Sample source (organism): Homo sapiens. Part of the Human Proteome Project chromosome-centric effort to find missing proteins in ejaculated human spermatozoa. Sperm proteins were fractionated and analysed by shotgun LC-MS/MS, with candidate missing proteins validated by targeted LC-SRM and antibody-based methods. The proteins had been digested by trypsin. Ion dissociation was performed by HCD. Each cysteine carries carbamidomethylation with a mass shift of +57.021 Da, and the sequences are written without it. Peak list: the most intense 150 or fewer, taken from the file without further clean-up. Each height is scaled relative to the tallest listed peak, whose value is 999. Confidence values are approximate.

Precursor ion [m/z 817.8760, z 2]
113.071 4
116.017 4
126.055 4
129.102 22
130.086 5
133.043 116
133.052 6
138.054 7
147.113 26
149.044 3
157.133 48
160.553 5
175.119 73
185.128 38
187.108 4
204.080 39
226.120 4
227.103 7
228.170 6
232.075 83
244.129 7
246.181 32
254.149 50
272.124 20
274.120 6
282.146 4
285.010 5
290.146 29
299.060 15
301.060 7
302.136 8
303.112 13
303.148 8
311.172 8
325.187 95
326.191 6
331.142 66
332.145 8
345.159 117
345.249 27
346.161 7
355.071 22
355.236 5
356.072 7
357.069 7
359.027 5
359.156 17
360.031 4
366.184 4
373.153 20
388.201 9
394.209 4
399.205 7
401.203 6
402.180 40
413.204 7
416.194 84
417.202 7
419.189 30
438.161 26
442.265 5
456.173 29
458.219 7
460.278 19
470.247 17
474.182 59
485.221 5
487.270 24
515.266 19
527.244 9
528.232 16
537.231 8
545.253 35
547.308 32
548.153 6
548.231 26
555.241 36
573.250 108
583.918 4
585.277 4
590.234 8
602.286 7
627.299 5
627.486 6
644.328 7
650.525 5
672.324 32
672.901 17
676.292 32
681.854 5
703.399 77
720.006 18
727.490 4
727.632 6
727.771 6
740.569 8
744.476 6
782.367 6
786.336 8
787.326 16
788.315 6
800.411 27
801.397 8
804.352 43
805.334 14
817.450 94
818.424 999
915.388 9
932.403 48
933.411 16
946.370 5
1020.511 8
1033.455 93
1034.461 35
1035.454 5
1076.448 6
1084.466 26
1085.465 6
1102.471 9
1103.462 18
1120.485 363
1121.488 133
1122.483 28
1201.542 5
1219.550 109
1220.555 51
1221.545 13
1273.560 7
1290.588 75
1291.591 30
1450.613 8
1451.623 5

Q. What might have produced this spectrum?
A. ALCAVSTQQQEEDR
Match probability: 0.99

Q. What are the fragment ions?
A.
133.043	imm C(cam)
157.133	a(2)
175.119	y(1)
185.128	b(2)
187.108	internal VS
204.080	internal CA-CO
232.075	internal CA
274.120	internal LC
290.146	y(2)
331.142	internal CAV
332.145	internal CAV iso1
345.159	b(3)
346.161	b(3) iso1
388.201	a(4)
416.194	b(4)
419.189	y(3)
487.270	a(5)
515.266	b(5)
548.231	y(4)
602.286	b(6)
676.292	y(5)
782.367	y(13) 2+
786.336	y(6)-H2O
787.326	y(6)-NH3
804.352	y(6)
915.388	y(7)-NH3
932.403	y(7)
933.411	y(7) iso1
1033.455	y(8)
1034.461	y(8) iso1
1102.471	y(9)-H2O
1103.462	y(9)-NH3
1120.485	y(9)
1121.488	y(9) iso1
1122.483	y(9) iso2
1201.542	y(10)-H2O
1219.550	y(10)
1220.555	y(10) iso1
1273.560	y(11)-NH3
1290.588	y(11)
1291.591	y(11) iso1
1450.613	y(12)
1451.623	y(12) iso1

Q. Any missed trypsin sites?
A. The peptide contains none.

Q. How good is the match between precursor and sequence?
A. The calculated value is m/z 817.8756, and the resulting error is +0.5 ppm.

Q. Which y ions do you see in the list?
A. y1, y2, y3, y4, y5, y6, y7, y8, y9, y10, y11, y12 and y13.

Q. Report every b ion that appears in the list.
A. b2, b3, b4, b5 and b6.